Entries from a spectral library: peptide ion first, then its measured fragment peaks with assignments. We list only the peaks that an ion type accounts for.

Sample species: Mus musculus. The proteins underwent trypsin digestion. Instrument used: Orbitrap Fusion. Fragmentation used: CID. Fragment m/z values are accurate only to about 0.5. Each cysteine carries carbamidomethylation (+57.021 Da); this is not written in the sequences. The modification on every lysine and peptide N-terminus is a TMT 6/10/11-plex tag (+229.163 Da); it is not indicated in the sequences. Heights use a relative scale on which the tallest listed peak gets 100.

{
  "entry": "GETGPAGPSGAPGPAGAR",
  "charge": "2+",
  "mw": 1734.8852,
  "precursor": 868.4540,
  "m_z": [388.37, 416.37, 471.49, 489.41, 517.32, 574.32, 575.36, 625.39, 626.39, 696.37, 742.39, 743.47, 753.30, 754.48, 799.48, 800.39, 859.86, 937.47, 938.55, 983.58, 994.49, 995.54, 1040.38, 1041.39, 1111.37, 1112.39, 1162.41, 1163.40, 1219.47, 1265.56, 1320.48, 1321.34],
  "i": [19, 38, 11, 17, 26, 36, 9, 88, 23, 16, 48, 9, 25, 9, 37, 12, 45, 45, 13, 11, 57, 16, 21, 13, 100, 42, 42, 29, 29, 12, 34, 19],
  "label": ["a2+", "b2+", "y5+", "a3+", "b3+", "b4+", "b4+ isotope", "y7+", "y7+ isotope", "y8+", "b6+", "b6+ isotope", "y9+", "y9+ isotope", "b7+", "b7+ isotope", "parent-H2O++", "y11+", "y11+ isotope", "b9+", "y12+", "y12+ isotope", "b10+", "b10+ isotope", "b11+", "b11+ isotope", "y14+", "y14+ isotope", "y15+", "b13+", "y16+", "y16+ isotope"]
}
P(correct): 99%

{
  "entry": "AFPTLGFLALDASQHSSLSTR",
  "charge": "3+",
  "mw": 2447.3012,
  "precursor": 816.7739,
  "m_z": [363.37, 394.37, 537.52, 563.44, 594.93, 631.12, 646.27, 650.41, 687.06, 688.32, 759.31, 787.43, 788.56, 798.49, 900.07, 915.49, 916.67, 963.49, 977.96, 987.48, 1001.18, 1002.39, 1034.72, 1073.47, 1076.49, 1077.59, 1147.49, 1188.40, 1189.40, 1301.50, 1302.52, 1372.52, 1375.59, 1376.61],
  "i": [23, 19, 66, 47, 21, 40, 32, 94, 30, 24, 77, 100, 56, 29, 49, 37, 21, 85, 20, 21, 23, 77, 33, 44, 34, 28, 41, 68, 51, 30, 25, 23, 40, 25],
  "label": ["y3+", "y7++", "y10++", "y5+", "y11++", "b10++", "b4+", "y6+", "y13++", "b11++", "b5+", "y7+", "y7+ isotope", "b6-H2O+", "b15++", "y8+", "y8+ isotope", "b7+", "b17-H2O++", "b17++", "y19++", "y9+", "b18-H2O++", "y10+", "b8+", "b8+ isotope", "b9+", "y11+", "y11+ isotope", "y12+", "y12+ isotope", "y13+", "b11+", "b11+ isotope"]
}
P(correct): 99%